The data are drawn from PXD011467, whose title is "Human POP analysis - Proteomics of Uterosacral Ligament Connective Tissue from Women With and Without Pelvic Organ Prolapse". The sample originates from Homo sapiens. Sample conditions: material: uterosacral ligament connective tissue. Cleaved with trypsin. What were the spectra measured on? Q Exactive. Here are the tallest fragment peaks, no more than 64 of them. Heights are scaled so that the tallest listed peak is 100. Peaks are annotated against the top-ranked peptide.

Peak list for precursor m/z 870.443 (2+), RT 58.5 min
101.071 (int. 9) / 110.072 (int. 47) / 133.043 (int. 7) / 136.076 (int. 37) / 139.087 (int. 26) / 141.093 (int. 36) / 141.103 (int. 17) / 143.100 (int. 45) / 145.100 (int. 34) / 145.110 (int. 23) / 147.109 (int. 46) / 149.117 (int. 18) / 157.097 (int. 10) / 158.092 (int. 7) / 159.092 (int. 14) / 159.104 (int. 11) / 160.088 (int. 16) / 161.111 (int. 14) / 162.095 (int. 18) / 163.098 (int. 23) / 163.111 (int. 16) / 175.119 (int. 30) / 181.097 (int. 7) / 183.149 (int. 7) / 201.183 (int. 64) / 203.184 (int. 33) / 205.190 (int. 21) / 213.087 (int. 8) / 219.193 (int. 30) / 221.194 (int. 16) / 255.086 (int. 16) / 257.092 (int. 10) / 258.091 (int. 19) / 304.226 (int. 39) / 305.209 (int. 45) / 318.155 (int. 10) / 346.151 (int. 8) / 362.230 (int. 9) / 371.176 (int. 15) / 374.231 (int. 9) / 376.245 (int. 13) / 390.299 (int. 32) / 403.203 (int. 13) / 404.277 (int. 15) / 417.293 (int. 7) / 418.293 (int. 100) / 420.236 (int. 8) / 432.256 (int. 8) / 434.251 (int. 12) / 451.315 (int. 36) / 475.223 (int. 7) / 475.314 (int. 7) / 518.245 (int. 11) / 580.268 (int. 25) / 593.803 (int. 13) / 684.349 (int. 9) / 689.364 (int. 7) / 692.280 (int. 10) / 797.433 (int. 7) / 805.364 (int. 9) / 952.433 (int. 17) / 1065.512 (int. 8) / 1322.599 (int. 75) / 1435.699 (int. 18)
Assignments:
- C(cam) immonium, 133.043
- y1-NH3, 158.092
- y1, 175.119
- int PC[Carbamidomethyl]I, 371.176
- a1, 390.299
- y3, 403.203
- b1, 418.293
- int PC[Carbamidomethyl]IF, 518.245
- y5, 692.280
- y6, 805.364
- y7, 952.433
- y8, 1065.512
- y10, 1322.599
Top hit: [iTRAQ8plex]-LPC[Carbamidomethyl]IFIC[Carbamidomethyl]ENNR, 0.99
Formula: C68[13C]7H122N21[15N]O21S2
Calculated mass: 1738.8802 Da
Matched intensity: 25%
Bonds covered: 7 of 10
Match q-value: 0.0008
Protein: Pyruvate dehydrogenase E1 component subunit alpha, somatic form, mitochondrial (PDHA1, P08559)
Location: 216-226
Stretches of unproven order: P2-C3, C7-E8